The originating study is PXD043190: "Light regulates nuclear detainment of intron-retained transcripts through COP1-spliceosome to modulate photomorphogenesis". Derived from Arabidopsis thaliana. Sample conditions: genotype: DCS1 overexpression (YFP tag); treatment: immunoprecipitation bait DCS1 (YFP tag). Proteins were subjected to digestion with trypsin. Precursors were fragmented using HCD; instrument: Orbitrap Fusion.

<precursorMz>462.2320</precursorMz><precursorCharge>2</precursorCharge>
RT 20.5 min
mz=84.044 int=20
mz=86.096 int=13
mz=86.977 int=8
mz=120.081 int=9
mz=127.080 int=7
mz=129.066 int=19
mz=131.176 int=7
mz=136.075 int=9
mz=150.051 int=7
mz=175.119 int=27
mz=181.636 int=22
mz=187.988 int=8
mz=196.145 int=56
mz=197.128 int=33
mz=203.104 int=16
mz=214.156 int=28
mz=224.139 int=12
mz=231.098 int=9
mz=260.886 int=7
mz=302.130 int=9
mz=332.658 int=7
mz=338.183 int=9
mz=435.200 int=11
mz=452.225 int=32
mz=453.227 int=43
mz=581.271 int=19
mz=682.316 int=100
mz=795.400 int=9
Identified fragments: 175.119 [y1 +R], 338.183 [y2 +Y], 452.225 [y3 +N], 581.271 [y4 +E], 682.316 [y5 +T], 795.400 [y6 +I], 435.200 [y3-17], 332.658 [y5-18(2+)], 224.139 [b2-18], 214.156 [a2], 453.227 [precursor-18(2+)], 203.104 [int TE-28], 231.098 [int TE], 84.044 [immonium E-18], 86.096 [immonium L/I], 136.075 [immonium Y]
Proposed sequence: QITENYR
Conf.: 99%
Mods: none; Theoretical neutral mass: 922.4508 Da; Precursor error: -1.5 ppm; Bond coverage: 6 of 6; Neutral mass: 922.449 Da; Peptide ends: one end was not made by the enzyme; Residues the ladder does not order: none